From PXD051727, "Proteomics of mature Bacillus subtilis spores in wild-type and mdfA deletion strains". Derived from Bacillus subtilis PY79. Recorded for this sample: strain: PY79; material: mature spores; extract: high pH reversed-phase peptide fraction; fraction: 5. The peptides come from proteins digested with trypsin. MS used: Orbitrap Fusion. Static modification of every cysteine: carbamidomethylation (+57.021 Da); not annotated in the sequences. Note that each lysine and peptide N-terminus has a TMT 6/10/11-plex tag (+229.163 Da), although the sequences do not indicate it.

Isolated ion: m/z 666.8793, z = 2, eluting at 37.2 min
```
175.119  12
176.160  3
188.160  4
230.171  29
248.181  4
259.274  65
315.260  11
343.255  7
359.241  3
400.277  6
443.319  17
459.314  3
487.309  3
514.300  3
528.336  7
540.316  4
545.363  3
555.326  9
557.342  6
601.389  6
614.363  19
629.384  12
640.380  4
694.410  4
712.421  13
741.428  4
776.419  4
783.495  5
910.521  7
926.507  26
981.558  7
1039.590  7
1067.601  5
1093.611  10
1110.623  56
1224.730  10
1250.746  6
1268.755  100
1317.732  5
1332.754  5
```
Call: IGQTM(ox)PTALR
Conf.: 90%
Close rivals: none
Theoretical neutral mass: 1331.7434 Da; Precursor mass error: +0.5 ppm; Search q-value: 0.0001; Species: Bacillus subtilis; Order taken from the database: P6-T7, A8-L9
Fragment matches: 175.119 is y1 +R; 359.241 is y3 +AL; 557.342 is y5 +PT; 343.255 is b1 +I; 400.277 is b2 +G; 528.336 is b3 +Q; 629.384 is b4 +T; 776.419 is b5 +M(ox); 540.316 is y5-NH3; 640.380 is y6-CH4SO; 741.428 is y7-CH4SO; 926.507 is y9-CH4SO; 712.421 is b5-CH4SO; 910.521 is b7-CH4SO; 981.558 is b8-CH4SO; 315.260 is a1; 601.389 is a4; 1332.754 is p; 230.171 is tag ion